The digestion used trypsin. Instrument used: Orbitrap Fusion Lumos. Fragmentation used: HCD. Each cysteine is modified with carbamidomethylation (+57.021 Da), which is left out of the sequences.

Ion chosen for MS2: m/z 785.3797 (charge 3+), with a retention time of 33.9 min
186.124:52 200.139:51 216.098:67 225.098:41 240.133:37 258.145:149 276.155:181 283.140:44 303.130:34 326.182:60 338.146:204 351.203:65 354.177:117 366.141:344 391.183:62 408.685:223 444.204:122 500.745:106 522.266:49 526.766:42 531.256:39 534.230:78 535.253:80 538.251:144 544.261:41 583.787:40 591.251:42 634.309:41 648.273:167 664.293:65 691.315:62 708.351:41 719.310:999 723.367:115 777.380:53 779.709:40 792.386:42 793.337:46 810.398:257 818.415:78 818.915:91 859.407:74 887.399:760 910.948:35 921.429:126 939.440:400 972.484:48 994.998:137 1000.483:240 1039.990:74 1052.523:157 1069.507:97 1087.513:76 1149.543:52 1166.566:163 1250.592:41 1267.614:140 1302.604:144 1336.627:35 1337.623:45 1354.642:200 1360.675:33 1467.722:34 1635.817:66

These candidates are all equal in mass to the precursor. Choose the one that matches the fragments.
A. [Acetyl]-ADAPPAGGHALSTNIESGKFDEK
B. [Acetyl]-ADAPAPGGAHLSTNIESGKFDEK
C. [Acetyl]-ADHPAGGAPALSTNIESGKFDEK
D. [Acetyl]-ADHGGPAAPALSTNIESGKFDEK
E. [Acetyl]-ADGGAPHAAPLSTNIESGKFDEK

Candidate C.

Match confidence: secure, 99%
Peak identities:
mz,ion
719.310,b8+
887.399,b10+
939.440,y8+
366.141,b3+
810.398,y7+
1000.483,b11+
408.685,b9++
338.146,a3+
1354.642,y12+
276.155,y2+
648.273,b7+
1166.566,y10+
1052.523,y9+
258.145,y2-H2O+
538.251,y4+
1302.604,b14+
1267.614,y11+
994.998,y20++
921.429,y8-H2O+
444.204,b10++
354.177,internal-PAGGA
723.367,y6+
500.745,b11++
1069.507,b12-H2O+
818.915,y15++ 13C
535.253,b12-H2O++
818.415,y15++
534.230,b5+
1087.513,b12+
1039.990,b21++
859.407,a10+
216.098,internal-TN
1635.817,y15+
391.183,y3+
691.315,a8+
1149.543,y10-NH3+
186.124,internal-GK
972.484,a11+
1337.623,y12-NH3+
283.140,internal-PAGG
591.251,b6+
792.386,y7-H2O+
526.766,y9++
1250.592,y11-NH3+
634.309,y11++
708.351,b15++
544.261,b12++
583.787,y10++
779.709,precursor-NH3+++
240.133,internal-APA
910.948,y18++
1336.627,y12-H2O+
1467.722,y13+
303.130,internal-STN